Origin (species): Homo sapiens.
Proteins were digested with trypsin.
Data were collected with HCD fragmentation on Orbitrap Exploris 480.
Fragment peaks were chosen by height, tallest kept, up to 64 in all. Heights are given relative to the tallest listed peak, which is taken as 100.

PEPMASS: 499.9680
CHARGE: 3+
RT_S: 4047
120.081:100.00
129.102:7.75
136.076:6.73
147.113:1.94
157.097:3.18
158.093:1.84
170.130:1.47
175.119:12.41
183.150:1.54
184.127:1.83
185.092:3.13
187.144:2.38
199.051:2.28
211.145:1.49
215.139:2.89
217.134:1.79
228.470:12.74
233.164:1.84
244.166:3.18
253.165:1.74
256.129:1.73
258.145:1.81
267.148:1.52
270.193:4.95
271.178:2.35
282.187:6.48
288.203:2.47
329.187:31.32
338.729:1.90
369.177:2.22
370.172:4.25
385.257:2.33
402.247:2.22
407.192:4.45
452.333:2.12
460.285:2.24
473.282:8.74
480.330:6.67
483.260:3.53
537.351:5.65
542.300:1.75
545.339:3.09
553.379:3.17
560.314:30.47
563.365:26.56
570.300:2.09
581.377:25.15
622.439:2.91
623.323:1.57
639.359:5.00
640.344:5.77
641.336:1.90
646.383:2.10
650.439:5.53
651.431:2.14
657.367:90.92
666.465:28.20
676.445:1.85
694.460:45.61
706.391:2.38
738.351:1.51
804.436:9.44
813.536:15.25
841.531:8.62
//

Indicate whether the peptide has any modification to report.
No, there is none to report.

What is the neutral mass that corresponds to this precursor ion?
Multiplying (m/z − 1.00728) by 3 gives a neutral mass of 1496.882 Da.

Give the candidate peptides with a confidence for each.
RLPLTLFPSANLR
Match confidence: 0.99

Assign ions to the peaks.
120.081	imm(F)
157.097	int. PS-28
158.093	y1-17
175.119	y1
183.150	int. LP-28
184.127	b3(2+)
185.092	int. PS
187.144	int. LT-28
211.145	int. LP
215.139	int. LT
253.165	b2-17
256.129	int. PSA
270.193	b2
271.178	y2-17
282.187	b5-18(2+)
288.203	y2
329.187	y6(2+)
338.729	b6-18(2+)
370.172	int. PSAN
402.247	y3
452.333	a4
473.282	y4
480.330	b4
542.300	y5-18
553.379	a5
560.314	y5
563.365	b5-18
581.377	b5
639.359	y6-18
640.344	y6-17
657.367	y6
666.465	a6
676.445	b6-18
694.460	b6
804.436	y7
813.536	a7
841.531	b7

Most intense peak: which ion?
The ion imm(F) gives the peak at m/z 120.081; it corresponds to the immonium ion of phenylalanine.

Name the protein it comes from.
Four and a half LIM domains protein 1 (FHL1, Q13642), residues 254 to 266.